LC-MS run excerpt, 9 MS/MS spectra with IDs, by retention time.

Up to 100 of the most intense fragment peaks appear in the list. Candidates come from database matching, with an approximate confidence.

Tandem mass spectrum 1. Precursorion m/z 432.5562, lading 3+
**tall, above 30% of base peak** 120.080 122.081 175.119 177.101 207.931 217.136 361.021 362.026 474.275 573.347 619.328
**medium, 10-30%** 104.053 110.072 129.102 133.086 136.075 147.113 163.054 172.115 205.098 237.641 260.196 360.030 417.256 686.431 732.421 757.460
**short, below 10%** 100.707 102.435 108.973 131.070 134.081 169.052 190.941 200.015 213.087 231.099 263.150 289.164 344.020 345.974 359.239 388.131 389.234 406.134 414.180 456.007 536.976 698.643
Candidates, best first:
* GFSCGSAIVGGGKR (90%)
Labelled peaks: Imm-F = 120.08; y1 = 175.12; a2 = 177.10; b2 = 205.10; y5++ = 237.64; y4 = 417.26; y5 = 474.28; y6 = 573.35; y7 = 686.43; y8 = 757.46

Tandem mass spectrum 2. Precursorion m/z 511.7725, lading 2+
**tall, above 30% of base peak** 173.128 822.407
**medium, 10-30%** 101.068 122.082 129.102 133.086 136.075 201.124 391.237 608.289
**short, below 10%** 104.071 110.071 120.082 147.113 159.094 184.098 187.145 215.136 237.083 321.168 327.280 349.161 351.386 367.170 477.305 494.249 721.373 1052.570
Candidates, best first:
* TVTINCPFK (90%)
Labelled peaks: Imm-F = 120.08; y1-H2O = 129.10; y1 = 147.11; a2 = 173.13; b2 = 201.12; y3 = 391.24; y4 = 494.25; y5 = 608.29; y6 = 721.37

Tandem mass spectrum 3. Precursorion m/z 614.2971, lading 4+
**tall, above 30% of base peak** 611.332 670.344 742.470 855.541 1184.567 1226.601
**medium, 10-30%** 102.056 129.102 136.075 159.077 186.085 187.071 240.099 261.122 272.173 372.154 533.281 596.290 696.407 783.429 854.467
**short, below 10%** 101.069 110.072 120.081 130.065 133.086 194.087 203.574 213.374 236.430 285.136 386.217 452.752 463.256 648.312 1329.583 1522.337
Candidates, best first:
* FHVNLLCGEEQGSDAALHFNPR (90%)
Labelled peaks: Imm-E = 102.06; Imm-H = 110.07; Imm-F = 120.08; y2 = 272.17; b2 = 285.14; y3 = 386.22; y8++ = 463.26; y4 = 533.28; b5 = 611.33; y12-NH3++ = 648.31; y5 = 670.34; y6 = 783.43; y7 = 854.47

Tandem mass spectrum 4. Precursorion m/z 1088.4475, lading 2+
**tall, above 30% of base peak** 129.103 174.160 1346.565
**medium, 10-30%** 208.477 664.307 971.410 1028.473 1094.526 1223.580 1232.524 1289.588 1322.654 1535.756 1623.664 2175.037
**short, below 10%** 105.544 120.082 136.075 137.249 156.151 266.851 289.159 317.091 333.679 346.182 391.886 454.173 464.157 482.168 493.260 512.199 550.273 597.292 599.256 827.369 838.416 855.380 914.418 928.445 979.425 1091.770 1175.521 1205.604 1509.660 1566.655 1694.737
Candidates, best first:
* SSCGFAGGYGGGFGGSYGGGFGGGR (90%)
Labelled peaks: Imm-F = 120.08; Imm-Y = 136.08; y3 = 289.16; b4-H2O = 317.09; y4 = 346.18; a5 = 454.17; b5-H2O = 464.16; b5 = 482.17; y5 = 493.26; y6 = 550.27; y8 = 664.31; y9 = 827.37; y10 = 914.42; y12 = 1028.47; y13 = 1175.52; y14 = 1232.52; y15 = 1289.59; y16 = 1346.57; y17 = 1509.66; y18 = 1566.66; y19 = 1623.66; y20 = 1694.74

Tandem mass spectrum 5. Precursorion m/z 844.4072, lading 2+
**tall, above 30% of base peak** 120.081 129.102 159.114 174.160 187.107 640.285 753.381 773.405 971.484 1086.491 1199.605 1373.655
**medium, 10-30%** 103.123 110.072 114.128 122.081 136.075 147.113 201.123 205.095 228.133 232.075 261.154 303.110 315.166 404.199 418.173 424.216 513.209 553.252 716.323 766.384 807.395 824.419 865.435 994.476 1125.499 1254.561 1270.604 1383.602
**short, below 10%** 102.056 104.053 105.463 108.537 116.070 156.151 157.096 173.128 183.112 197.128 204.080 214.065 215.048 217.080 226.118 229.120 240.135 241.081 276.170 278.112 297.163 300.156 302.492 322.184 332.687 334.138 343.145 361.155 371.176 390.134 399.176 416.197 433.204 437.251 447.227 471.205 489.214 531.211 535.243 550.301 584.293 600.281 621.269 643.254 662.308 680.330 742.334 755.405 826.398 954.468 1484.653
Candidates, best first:
* SVQCALDFAISEYNK (90%)
Labelled peaks: Imm-E = 102.06; Imm-F = 120.08; y1-H2O = 129.10; Imm-Y = 136.08; y1 = 147.11; a2 = 159.11; int(IS-CO) = 173.13; int(IS-H2O) = 183.11; b2 = 187.11; int(IS) = 201.12; int(QC-CO) = 204.08; int(SE) = 217.08; int(VQ) = 228.13; int(LD) = 229.12; int(QC) = 232.08; y2 = 261.15; int(YN) = 278.11; int(ALD) = 300.16; int(QCA) = 303.11; b3 = 315.17; int(DFA) = 334.14; y7-NH3++ = 404.20; int(QCAL) = 416.20; b4 = 418.17; y3 = 424.22; int(ALDF) = 447.23; b5-H2O = 471.21; b5 = 489.21; y4-H2O = 535.24; y4 = 553.25; b6-H2O = 584.29; y5 = 640.29; y13-H2O++ = 742.33; y6 = 753.38; y7-NH3 = 807.40; y7 = 824.42; y8-NH3 = 954.47; y8 = 971.48; y9 = 1086.49; y10 = 1199.61; y12 = 1373.66; y13-NH3 = 1484.65

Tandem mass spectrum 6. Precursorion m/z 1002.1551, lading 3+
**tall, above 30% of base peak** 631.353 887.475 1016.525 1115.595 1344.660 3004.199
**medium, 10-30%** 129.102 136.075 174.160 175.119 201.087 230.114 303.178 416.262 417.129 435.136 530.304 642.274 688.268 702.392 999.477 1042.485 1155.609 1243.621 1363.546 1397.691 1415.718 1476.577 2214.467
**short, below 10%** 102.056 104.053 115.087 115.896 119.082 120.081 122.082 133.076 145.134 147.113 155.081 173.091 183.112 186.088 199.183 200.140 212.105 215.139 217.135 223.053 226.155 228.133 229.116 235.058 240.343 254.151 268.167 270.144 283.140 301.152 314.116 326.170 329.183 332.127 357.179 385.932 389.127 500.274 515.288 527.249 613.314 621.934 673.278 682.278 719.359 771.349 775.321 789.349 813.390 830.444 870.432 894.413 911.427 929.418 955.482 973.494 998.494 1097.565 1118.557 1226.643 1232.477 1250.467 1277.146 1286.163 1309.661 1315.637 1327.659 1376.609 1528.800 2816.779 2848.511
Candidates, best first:
* EAMCPGVSGEDSSLLLATQVEGQATNLQR (90%)
Labelled peaks: a1 = 102.06; Imm-M = 104.05; int(PG) = 155.08; a2 = 173.09; y1 = 175.12; int(GQ) = 186.09; int(QV-CO) = 200.14; b2 = 201.09; int(TQ-H2O) = 212.11; int(QV) = 228.13; int(VE) = 229.12; int(TQ) = 230.11; int(MC) = 235.06; int(PGV) = 254.15; int(ATQ-H2O) = 283.14; int(ATQ) = 301.15; y2 = 303.18; b3-H2O = 314.12; int(TQV) = 329.18; b3 = 332.13; int(QVE) = 357.18; int(SGED) = 389.13; y3 = 416.26; b4-H2O = 417.13; b4 = 435.14; int(PGVSGE) = 527.25; y4 = 530.30; y11-H2O++ = 613.31; y5 = 631.35; b7 = 688.27; y6 = 702.39; b8 = 775.32; y7 = 830.44; y8-NH3 = 870.43; y8 = 887.48; y9-H2O = 998.49; y9-NH3 = 999.48; y9 = 1016.53; y10-H2O = 1097.57; y10 = 1115.60; b13-H2O = 1232.48; y11 = 1243.62; b13 = 1250.47; y25-NH3++ = 1277.15; y12-NH3 = 1327.66; y12 = 1344.66; b14 = 1363.55; y13-H2O = 1397.69; y13 = 1415.72; y14 = 1528.80

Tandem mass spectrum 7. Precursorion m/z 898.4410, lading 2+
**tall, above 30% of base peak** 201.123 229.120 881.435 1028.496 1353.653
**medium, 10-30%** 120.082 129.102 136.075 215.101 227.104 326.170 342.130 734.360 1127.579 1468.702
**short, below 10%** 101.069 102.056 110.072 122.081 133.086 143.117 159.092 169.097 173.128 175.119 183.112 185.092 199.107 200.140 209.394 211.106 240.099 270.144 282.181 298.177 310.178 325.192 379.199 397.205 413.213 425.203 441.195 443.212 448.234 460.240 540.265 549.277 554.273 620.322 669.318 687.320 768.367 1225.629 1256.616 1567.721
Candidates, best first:
* EVVDPEVFFNATGCLR (90%)
Labelled peaks: a1 = 102.06; Imm-F = 120.08; y1 = 175.12; int(PE-CO) = 199.11; a2 = 201.12; b2-H2O = 211.11; int(VD) = 215.10; int(PE) = 227.10; b2 = 229.12; b3-H2O = 310.18; int(PEV) = 326.17; int(DPE) = 342.13; b4-H2O = 425.20; int(VDPE) = 441.20; b4 = 443.21; y4 = 448.23; b5 = 540.27; y5 = 549.28; y6 = 620.32; b6 = 669.32; y7 = 734.36; b7 = 768.37; y8 = 881.44; y9 = 1028.50; y10 = 1127.58; y11 = 1256.62; y12 = 1353.65; y13 = 1468.70

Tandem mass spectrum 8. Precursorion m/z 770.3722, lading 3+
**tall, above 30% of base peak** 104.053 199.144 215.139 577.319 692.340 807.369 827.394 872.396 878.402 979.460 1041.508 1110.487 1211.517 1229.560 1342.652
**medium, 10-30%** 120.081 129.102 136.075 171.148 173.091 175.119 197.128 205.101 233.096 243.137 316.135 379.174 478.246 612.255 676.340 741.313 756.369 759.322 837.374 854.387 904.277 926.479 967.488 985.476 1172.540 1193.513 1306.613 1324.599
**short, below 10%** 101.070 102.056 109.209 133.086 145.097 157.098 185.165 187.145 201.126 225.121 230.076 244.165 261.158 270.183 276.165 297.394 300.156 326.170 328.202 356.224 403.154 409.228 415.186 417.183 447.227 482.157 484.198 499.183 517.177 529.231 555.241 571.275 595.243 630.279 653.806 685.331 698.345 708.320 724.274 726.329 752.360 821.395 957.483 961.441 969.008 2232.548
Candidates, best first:
* ELTNDGELILTMTADDVVCTR (90%)
Labelled peaks: a1 = 102.06; Imm-M = 104.05; int(TA-CO) = 145.10; int(VV-CO) = 171.15; int(TA) = 173.09; y1 = 175.12; int(VV) = 199.14; int(TM-CO) = 205.10; a2 = 215.14; b2-H2O = 225.12; int(ND) = 230.08; int(TM) = 233.10; b2 = 243.14; y2 = 276.17; int(GEL) = 300.16; b3-H2O = 326.17; y3 = 379.17; int(DVVC) = 417.18; int(LTMT) = 447.23; y4 = 478.25; b5-H2O = 555.24; y5 = 577.32; b6-H2O = 612.26; b6 = 630.28; y12-H2O++ = 653.81; y6 = 692.34; b7-H2O = 741.31; b7 = 759.32; y7 = 807.37; b8-H2O = 854.39; b8 = 872.40; y8 = 878.40; a9 = 957.48; y9-H2O = 961.44; b9-H2O = 967.49; y9 = 979.46; b9 = 985.48; y10 = 1110.49; y11-H2O = 1193.51; y11 = 1211.52; y12-H2O = 1306.61; y12 = 1324.60

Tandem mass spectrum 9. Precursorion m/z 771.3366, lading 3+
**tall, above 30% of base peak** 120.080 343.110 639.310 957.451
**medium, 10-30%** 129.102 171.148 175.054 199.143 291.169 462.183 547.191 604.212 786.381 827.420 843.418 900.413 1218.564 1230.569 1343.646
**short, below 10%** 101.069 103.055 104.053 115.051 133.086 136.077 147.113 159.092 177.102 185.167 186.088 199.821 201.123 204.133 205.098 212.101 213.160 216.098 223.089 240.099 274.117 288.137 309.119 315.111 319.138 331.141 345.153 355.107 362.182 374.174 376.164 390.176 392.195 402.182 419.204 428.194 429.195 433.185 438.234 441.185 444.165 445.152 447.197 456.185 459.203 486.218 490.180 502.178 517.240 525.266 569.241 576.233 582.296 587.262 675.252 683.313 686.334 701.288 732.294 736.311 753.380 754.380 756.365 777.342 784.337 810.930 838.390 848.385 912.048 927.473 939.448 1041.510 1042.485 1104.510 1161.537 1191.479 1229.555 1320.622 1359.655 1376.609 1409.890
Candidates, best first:
* [-17.0265]-QGACFGGAGGFGTGGFGGGFGGSFSGK (90%)
Labelled peaks: int(GG) = 115.05; Imm-F = 120.08; y1-H2O = 129.10; y1 = 147.11; int(AC) = 175.05; int(FG-CO) = 177.10; int(GGA) = 186.09; y2 = 204.13; int(FG) = 205.10; a3 = 212.10; int(GTG) = 216.10; b3 = 240.10; y3 = 291.17; a4 = 315.11; int(GGFG) = 319.14; b4 = 343.11; y4 = 438.23; a5 = 462.18; b5 = 490.18; y5 = 525.27; b6 = 547.19; y6 = 582.30; b7 = 604.21; y7 = 639.31; b8 = 675.25; y8 = 786.38; y10 = 900.41; y11-H2O = 939.45; y11 = 957.45; y12 = 1104.51; y13 = 1161.54; y14 = 1218.56; y16 = 1376.61

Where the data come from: The protein sample was treated with trypsin for digestion. Mass spectrometer: Q Exactive.